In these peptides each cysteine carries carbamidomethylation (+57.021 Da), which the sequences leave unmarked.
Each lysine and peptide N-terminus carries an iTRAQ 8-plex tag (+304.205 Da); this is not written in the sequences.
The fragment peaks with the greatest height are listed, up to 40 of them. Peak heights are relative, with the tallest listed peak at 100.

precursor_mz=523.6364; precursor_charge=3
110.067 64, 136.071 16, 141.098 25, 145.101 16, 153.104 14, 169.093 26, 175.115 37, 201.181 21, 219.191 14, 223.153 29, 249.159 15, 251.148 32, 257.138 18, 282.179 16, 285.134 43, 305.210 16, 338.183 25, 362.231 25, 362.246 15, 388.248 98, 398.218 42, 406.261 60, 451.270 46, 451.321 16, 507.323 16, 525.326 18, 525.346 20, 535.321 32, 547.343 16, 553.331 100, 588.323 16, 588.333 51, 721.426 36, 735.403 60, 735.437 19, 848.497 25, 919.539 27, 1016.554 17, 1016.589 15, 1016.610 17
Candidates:
- TFPALFHLYR, 99%
Elemental formula: C70[13C]7H113N18[15N]O16 | Calculated mass: 1567.8818 Da | Intensity explained: 37% | Residues the ladder does not order: P3-A4, Y9-R10
Labelled peaks:
110.067 64 ?, 136.071 16 ?, 141.098 25 ?, 145.101 16 ?, 153.104 14 ?, 169.093 26 ?, 175.115 37 ?, 201.181 21 ?, 219.191 14 ?, 223.153 29 ?, 249.159 15 ?, 251.148 32 ?, 257.138 18 ?, 282.179 16 ?, 285.134 43 ?, 305.210 16 ?, 338.183 25 y2, 362.231 25 ?, 362.246 15 ?, 388.248 98 ?, 398.218 42 internal LFH, 406.261 60 b1, 451.270 46 y3, 451.321 16 ?, 507.323 16 ?, 525.326 18 a2, 525.346 20 ?, 535.321 32 b2-H2O, 547.343 16 ?, 553.331 100 b2, 588.323 16 y4, 588.333 51 ?, 721.426 36 b4, 735.403 60 y5, 735.437 19 ?, 848.497 25 ?, 919.539 27 ?, 1016.554 17 y8, 1016.589 15 ?, 1016.610 17 ?

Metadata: The biological material was derived from Arachis hypogaea. Sample conditions: run type: fraction series; material: shell; extract: high-pH reversed-phase peptide fraction; itraq channels: mixed treatment conditions. The digesting enzyme was trypsin. MS used: TripleTOF 5600.